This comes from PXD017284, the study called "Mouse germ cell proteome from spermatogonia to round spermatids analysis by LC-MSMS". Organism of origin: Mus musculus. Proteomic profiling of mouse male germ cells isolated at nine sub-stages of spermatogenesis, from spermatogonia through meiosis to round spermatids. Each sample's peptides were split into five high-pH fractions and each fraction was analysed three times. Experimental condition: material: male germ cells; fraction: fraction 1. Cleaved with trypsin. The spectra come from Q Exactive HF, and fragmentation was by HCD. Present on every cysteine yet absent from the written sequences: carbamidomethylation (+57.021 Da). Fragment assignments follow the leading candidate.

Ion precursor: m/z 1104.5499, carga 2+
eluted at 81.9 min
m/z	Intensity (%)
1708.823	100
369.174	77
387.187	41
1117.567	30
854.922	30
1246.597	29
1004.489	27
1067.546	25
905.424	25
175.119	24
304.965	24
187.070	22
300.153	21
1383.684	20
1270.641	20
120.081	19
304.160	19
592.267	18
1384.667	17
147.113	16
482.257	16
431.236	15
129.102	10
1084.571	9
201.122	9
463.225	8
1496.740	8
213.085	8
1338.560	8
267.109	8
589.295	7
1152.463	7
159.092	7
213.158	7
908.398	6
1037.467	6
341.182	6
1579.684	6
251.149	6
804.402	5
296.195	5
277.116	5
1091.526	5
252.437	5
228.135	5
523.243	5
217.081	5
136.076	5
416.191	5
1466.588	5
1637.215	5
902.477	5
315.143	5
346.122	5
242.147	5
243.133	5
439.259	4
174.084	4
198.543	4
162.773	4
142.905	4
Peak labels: 175.12 y1 +R, 304.16 y2 +E, 905.42 y7, 1004.49 y8 +V, 1117.57 y9 +I, 1246.60 y10 +E, 1383.68 y11 +H, 1496.74 y12 +L, 1708.82 y14 +PD, 854.92 y14^2+, 187.07 b2 +AD, 300.15 b3 +L, 387.19 b4 +S, 1091.53 b10, 369.17 b4-H2O, 482.26 b5-H2O, 201.12 internal LS, 213.09 internal PD, 213.16 internal IV, 243.13 internal EI, 251.15 internal LH, 267.11 internal HE, 463.23 internal PDLH, 592.27 internal PDLHE
Rank 1: ADLSIPDLHEIVTEELEER
Probability correct: 0.99
Theoretical neutral mass: 2207.0958 Da | Matched intensity: 65% | Bonds covered: 12 of 18 | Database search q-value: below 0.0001 | Source protein: Ral GTPase-activating protein subunit beta (Ralgapb, Q8BQZ4) | Location: 1029-1047 | Precursor neutral mass: 2207.085 Da | Order not shown by the fragments: A1-D2, P6-D7, T13-E17